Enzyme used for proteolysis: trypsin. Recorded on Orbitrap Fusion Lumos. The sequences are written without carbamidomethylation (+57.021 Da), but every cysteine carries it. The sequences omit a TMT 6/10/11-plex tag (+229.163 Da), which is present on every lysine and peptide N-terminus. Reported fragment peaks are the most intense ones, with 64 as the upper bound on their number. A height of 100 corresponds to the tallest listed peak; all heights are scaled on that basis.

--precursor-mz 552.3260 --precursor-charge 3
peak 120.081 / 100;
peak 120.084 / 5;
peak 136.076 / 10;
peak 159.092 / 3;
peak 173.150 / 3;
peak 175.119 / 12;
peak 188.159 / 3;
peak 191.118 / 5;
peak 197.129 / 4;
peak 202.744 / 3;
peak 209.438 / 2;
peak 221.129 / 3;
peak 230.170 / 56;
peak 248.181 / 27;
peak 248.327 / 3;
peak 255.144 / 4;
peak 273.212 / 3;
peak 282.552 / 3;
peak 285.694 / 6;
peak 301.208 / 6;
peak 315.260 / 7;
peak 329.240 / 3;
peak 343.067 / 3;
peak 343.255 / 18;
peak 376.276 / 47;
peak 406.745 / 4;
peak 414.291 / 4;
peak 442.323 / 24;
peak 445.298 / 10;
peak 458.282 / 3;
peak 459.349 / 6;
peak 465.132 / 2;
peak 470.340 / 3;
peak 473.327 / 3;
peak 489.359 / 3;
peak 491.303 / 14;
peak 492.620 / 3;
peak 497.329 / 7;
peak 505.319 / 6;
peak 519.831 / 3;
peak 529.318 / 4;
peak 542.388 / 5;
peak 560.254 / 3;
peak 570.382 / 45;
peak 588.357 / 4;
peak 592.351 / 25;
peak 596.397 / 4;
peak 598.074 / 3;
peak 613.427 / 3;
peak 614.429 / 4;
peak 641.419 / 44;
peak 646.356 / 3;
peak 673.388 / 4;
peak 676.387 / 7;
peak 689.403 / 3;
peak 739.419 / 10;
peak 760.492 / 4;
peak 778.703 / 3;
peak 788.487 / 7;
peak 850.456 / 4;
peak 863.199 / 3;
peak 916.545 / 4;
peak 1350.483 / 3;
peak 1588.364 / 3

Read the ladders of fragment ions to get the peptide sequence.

The 3+ precursor at m/z 552.3260 corresponds to a neutral mass of 1653.956 Da.

y ions: C-terminus first, starting mass water plus a proton (19.018):
y1 376.276: +357.258 = K(+229.16)
y2 491.303: +115.027 = D
y3 592.351: +101.048 = T
y4 739.419: +147.068 = F
From the final y ion to the whole peptide (MH+): 915.54 = a gap, left open

Beginning at a proton (1.007), read the b ions from the N-terminus:
b1 343.255: +342.248 = L/I with the terminal +229.16
b2 442.323: +99.068 = V
b3 570.382: +128.059 = Q
b4 641.419: +71.037 = A
b5 788.487: +147.068 = F
b6 916.545: +128.058 = Q

matched_peptide = LVQAFQFTDK; calculated_mass = 1653.950 Da. Note that the steps do not separate L from I.

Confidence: confident, 99%
Annotation: imm F at 120.081, cleaved tag at 230.170, a1 at 315.260, b1 at 343.255, y1 at 376.276, b2 at 442.323, y2 at 491.303, a3 at 542.388, b3 at 570.382, y3 at 592.351, a4 at 613.427, b4 at 641.419, y4 at 739.419, a5 at 760.492, b5 at 788.487, y5-NH3 at 850.456, b6 at 916.545